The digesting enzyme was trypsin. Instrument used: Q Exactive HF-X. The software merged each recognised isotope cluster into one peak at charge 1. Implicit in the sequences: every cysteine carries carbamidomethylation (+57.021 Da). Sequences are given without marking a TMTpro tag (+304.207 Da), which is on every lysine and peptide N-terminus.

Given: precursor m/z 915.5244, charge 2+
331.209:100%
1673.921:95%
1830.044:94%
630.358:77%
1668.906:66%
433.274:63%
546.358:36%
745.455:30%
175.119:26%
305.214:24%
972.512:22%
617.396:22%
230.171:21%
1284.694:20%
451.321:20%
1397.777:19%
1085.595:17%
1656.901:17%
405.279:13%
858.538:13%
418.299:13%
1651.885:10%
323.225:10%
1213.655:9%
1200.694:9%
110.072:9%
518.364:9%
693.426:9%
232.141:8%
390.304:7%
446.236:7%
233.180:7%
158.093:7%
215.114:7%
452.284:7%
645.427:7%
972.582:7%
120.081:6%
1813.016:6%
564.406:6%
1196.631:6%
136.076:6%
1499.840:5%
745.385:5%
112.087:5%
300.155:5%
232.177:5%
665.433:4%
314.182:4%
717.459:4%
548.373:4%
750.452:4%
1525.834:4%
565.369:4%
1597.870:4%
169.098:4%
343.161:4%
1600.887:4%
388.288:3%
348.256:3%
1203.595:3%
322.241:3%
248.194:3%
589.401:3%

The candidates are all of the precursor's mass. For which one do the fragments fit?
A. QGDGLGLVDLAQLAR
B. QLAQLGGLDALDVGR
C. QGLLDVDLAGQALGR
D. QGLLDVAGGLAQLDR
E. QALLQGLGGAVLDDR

B, QLAQLGGLDALDVGR. Series b and y, matched ions: 3 for A, 19 for B, 4 for C, 3 for D and 8 for E.

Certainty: 99%
Annotated peaks:
mz,ion
112.087,R-NH3 immonium
158.093,y1-NH3
175.119,y1
215.114,y2-NH3
232.141,y2
300.155,int. LDA
305.214,cleaved tag
314.182,y3-NH3
331.209,y3
343.161,int. GGLD
405.279,a1
433.274,b1
446.236,y4
518.364,a2
546.358,b2
589.401,a3
617.396,b3
630.358,y6
717.459,a4
745.385,y7
745.455,b4
858.538,b5
972.512,y10
972.582,b7
1085.595,y11
1196.631,y12-NH3
1200.694,b9
1213.655,y12
1284.694,y13
1397.777,y14
1499.840,b12
1830.044,prec